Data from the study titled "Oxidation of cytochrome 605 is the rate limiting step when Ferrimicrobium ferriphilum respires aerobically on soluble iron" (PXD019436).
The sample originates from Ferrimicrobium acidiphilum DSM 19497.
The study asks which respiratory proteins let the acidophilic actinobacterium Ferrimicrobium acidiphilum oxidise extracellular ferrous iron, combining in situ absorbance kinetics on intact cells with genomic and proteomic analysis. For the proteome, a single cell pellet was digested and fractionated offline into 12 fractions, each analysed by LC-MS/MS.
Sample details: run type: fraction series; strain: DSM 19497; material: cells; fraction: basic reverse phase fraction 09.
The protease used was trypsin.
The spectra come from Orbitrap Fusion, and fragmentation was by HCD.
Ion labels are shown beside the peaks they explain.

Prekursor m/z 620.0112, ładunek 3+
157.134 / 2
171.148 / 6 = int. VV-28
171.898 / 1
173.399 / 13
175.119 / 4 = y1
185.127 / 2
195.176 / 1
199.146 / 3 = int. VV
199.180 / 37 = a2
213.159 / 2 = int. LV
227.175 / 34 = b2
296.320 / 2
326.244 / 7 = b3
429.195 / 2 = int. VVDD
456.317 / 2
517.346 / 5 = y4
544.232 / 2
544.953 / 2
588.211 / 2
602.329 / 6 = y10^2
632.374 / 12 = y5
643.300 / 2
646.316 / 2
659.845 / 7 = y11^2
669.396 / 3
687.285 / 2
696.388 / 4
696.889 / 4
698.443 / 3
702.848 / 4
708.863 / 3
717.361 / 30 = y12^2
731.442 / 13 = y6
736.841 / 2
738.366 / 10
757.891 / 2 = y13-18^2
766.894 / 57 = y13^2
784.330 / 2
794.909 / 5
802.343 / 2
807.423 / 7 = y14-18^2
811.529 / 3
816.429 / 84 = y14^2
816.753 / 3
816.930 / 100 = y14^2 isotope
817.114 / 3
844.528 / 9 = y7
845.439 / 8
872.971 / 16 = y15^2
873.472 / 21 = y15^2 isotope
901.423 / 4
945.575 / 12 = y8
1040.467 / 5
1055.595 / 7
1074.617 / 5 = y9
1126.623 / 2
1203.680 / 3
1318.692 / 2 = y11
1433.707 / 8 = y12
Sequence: ILVVDDEETLVDTLKR, 99%
Modifications: none
Mass error: +1.2 ppm
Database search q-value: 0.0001
Protein match: Transcriptional regulatory protein TcrA (tcrA, A0A0D8FYZ5)
Observed mass: 1857.012 Da
Stretches of unproven order: T13-K15